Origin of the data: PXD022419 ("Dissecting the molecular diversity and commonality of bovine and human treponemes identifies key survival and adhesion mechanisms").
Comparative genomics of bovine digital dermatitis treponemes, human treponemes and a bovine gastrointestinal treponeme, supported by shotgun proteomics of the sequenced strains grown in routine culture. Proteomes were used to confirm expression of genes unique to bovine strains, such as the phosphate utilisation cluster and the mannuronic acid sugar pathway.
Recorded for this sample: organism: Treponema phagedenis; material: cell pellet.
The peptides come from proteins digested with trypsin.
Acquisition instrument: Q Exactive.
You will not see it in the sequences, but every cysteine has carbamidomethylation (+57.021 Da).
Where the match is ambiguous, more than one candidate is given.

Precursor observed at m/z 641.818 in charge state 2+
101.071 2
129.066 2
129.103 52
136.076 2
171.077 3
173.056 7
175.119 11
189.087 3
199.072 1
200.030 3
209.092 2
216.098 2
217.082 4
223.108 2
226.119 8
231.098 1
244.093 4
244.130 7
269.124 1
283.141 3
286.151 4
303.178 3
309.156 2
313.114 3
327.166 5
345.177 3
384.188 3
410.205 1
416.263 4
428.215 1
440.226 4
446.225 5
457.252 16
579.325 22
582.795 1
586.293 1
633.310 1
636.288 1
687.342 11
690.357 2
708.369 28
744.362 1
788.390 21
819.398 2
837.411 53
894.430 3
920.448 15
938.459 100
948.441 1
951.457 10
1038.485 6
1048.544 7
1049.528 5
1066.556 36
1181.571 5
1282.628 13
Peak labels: y7 = 938.46, y6 = 837.41, y8 = 1066.56, y5 = 708.37, y4 = 579.33, y7-H2O = 920.45, prec = 1282.63, y1 = 175.12, y8-H2O = 1048.54, internal DK = 244.13, y8-NH3 = 1049.53, b4 = 446.23, b3-H2O = 327.17, y9 = 1181.57, b2 = 217.08, y2-NH3 = 286.15, y3 = 416.26, b3 = 345.18, y2 = 303.18, a2 = 189.09, Y immonium = 136.08, Q immonium = 101.07, y6-H2O = 819.40, y5-H2O = 690.36, internal TE = 231.10, y6-H2O(2+) = 410.21, b4-H2O = 428.22, prec-NH3(2+) = 633.31, b2-H2O = 199.07
Sequence: TDKTEEYLQR
Assignment confidence: almost certain, 99%
Elemental formula: C54H87N15O21
Calculated monoisotopic mass: 1281.6201 Da
Explained intensity: 66%
Measured neutral mass: 1281.621 Da
Residues whose order the peaks leave open: none
Likely also present: DGASYTTEPNAR, 2+, precursor 641.29. Ions: b2 = 173.06, b3 = 244.09, y4 = 457.25, y5 = 586.29, y6 = 687.34, y7 = 788.39, y8 = 951.46, y9 = 1038.49